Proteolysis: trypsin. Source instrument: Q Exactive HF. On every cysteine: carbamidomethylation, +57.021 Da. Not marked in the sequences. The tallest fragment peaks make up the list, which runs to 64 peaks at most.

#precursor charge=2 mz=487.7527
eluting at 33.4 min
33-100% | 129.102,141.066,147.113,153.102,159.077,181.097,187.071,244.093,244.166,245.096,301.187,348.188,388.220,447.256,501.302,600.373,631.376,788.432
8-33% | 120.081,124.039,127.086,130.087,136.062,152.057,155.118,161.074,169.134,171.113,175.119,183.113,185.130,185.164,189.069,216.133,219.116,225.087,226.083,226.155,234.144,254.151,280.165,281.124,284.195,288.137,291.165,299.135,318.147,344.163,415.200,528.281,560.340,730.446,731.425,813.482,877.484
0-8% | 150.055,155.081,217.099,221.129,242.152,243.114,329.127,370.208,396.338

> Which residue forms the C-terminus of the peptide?
Lysine, symbol K.

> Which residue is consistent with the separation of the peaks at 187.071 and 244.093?
The residue mass of glycine (G) is 57.021, which matches the gap of 57.022.

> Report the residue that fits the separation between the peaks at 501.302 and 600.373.
gap=99.071; residue=valine (V); residue mass=99.068

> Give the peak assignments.
internal GP-CO at 127.086 | y(1)-H2O at 129.102 | y(1)-NH3 at 130.087 | y(1) at 147.113 | internal GP at 155.081 | a(2) at 159.077 | internal GM-CO at 161.074 | b(2) at 187.071 | internal GM at 189.069 | b(3)-H2O at 226.083 | y(2)-H2O at 226.155 | y(5)-H2O 2+ at 242.152 | b(3) at 244.093 | y(2) at 244.166 | internal GMV at 288.137 | y(3) at 301.187 | y(4)-H2O at 370.208 | y(4) at 388.220 | y(5) at 501.302 | y(6) at 600.373 | y(8) at 788.432

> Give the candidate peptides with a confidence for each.
GEGMVLSGPK
Certainty: 99%

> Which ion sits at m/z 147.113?
What appears at m/z 147.113 is y(1), namely the last residue (K), charge 1+.